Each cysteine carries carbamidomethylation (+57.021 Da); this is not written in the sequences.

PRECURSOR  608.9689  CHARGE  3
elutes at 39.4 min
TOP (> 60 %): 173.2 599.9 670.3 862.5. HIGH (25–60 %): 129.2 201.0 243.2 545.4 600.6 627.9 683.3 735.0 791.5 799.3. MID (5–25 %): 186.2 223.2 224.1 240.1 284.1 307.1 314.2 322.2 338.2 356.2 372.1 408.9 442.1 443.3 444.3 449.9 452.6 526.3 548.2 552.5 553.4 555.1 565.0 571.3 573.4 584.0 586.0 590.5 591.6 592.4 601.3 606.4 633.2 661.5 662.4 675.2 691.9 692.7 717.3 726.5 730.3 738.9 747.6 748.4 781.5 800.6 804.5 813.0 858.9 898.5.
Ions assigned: y2 at 307.1 | y3 at 444.3 | y4 at 573.4 | y5 at 670.3 | y6 at 799.3 | y7 at 898.5 | y7^2 at 449.9 | y11^2 at 627.9 | y14^2 at 813.0 | b2 at 201.0 | b3 at 314.2 | b5 at 571.3 | y1-H2O at 129.2 | a2 at 173.2
Call: SLIEQAGGK[Carbamyl]VEPEHCK
Probability correct: 90%
Elemental formula: C76H125N23O27S
Theoretical neutral mass: 1823.8836 Da
Intensity explained: 30%
Backbone bonds with an ion: 9 of 15
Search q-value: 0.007
Precursor neutral mass: 1823.885 Da

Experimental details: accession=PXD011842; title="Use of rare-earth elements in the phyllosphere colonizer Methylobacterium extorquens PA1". The sample was taken from Methylorubrum extorquens PA1. Conditions of this sample: strain: PA1; material: bacterial cells; setting: in planta (Arabidopsis thaliana phyllosphere). Peptides were generated by digestion with trypsin. Peptides were fragmented with HCD and the spectra were recorded on Orbitrap Fusion. Expect fragment mass errors of up to 0.5 m/z.